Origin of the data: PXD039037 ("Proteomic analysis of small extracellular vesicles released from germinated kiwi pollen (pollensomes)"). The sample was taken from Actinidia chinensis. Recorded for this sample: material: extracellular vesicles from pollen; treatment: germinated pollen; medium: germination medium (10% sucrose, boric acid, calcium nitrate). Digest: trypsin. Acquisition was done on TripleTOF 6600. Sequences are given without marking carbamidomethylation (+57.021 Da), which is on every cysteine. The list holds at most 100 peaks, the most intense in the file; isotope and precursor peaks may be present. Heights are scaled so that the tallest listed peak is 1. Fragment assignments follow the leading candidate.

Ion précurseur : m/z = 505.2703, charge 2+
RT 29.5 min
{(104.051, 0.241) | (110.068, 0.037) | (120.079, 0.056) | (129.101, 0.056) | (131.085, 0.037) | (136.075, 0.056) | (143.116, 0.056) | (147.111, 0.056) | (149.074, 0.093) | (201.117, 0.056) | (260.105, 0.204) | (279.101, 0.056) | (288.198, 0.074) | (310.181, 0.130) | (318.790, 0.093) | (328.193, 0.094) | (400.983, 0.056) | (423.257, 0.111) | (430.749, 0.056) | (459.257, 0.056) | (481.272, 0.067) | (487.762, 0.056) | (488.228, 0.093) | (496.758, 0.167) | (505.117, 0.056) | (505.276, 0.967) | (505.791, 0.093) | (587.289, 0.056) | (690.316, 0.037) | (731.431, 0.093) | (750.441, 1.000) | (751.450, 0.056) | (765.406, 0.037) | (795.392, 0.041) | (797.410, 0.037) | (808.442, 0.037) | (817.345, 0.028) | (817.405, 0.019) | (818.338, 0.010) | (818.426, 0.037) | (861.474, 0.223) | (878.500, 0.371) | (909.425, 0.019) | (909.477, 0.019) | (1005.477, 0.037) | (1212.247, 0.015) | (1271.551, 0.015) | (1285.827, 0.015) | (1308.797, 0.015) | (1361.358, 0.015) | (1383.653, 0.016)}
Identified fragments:
imm(M)	104.051
imm(Y)	136.075
y1	147.111
b2	260.105
y2	310.181
y3	423.257
y7-H2O++	430.749
prec-NH3++	496.758
prec++	505.276
b5	587.289
y6	750.441
y6 isotope	751.450
y7-NH3	861.474
y7	878.500
Suggested sequence: MQDLVLYK - 0.98
Elemental formula: C46H76N10O13S
Monoisotopic mass: 1008.5314 Da
Matched intensity: 68%
Measured neutral mass: 1008.526 Da
Stretches of unproven order: D3-V5